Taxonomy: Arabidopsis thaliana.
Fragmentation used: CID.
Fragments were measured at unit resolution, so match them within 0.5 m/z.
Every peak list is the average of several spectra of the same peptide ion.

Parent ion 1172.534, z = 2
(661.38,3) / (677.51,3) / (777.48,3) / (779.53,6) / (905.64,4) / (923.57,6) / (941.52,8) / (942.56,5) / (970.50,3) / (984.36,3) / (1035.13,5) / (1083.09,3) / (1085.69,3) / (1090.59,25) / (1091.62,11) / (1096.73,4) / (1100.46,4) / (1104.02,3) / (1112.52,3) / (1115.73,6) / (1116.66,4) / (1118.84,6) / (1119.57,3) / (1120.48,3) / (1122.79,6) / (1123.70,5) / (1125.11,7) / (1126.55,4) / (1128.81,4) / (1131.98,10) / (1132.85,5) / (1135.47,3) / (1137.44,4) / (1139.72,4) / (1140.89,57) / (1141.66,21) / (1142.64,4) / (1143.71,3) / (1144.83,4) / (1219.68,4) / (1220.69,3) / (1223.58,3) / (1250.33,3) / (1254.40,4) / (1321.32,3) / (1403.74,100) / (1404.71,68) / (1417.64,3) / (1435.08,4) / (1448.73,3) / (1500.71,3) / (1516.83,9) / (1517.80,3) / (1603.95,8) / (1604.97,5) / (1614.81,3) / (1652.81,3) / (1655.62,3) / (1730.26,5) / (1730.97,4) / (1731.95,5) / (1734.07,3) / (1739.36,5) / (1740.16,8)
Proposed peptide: YFDSVESLPSEPVDSSDFAPR (90%)
Calculated monoisotopic mass: 2343.0543 Da
Explained intensity: 51%
Backbone bonds with an ion: 8 of 20
From protein: Ubiquitin-activating enzyme E1 1 (UBA1, P93028)
Location: 451-471
Species: Arabidopsis thaliana
Order not shown by the fragments: Y1-E6, P9-S10, P12-D14, D17-R21
Matched peaks:
779.53  y7
923.57  b8-H2O
941.52  b8
942.56  b8 13C
1090.59  y10
1091.62  y10 13C
1219.68  y11
1220.69  y11 13C
1403.74  y13
1404.71  y13 13C
1516.83  y14
1517.80  y14 13C
1603.95  y15
1604.97  y15 13C
1652.81  b15
1740.16  b16